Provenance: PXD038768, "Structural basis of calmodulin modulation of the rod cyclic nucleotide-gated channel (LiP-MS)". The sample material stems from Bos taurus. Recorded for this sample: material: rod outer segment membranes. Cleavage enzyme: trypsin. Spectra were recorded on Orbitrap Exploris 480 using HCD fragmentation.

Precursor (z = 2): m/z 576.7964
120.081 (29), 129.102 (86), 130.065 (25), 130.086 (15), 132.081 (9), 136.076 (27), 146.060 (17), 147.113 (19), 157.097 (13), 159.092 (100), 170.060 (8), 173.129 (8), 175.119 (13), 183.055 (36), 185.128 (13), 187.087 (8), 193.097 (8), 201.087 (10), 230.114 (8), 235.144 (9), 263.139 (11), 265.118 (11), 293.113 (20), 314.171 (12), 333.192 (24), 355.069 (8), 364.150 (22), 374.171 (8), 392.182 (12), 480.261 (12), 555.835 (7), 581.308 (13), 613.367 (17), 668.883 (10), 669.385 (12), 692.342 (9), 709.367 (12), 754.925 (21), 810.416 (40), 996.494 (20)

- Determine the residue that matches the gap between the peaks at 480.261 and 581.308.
  They sit 101.047 apart, and that matches threonine (T) (residue mass 101.048).

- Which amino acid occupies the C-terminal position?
  Lysine, symbol K.

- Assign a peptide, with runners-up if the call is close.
  GVWTQTFWK
P(correct): 99%
Runners-up: n/a

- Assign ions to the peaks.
  imm. F = 120.081 | a2 = 129.102 | y1-NH3 = 130.086 | y1 = 147.113 | b2 = 157.097 | imm. W = 159.092 | int. TQ = 230.114 | y2 = 333.192 | y3 = 480.261 | y4 = 581.308 | y5-NH3 = 692.342 | y5 = 709.367 | y6 = 810.416 | y7 = 996.494

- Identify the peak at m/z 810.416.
  Identity of m/z 810.416: y6 - the last 6 residues (TQTFWK), charge 1+.

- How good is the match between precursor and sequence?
  Expected m/z 576.7955; deviation +1.6 ppm.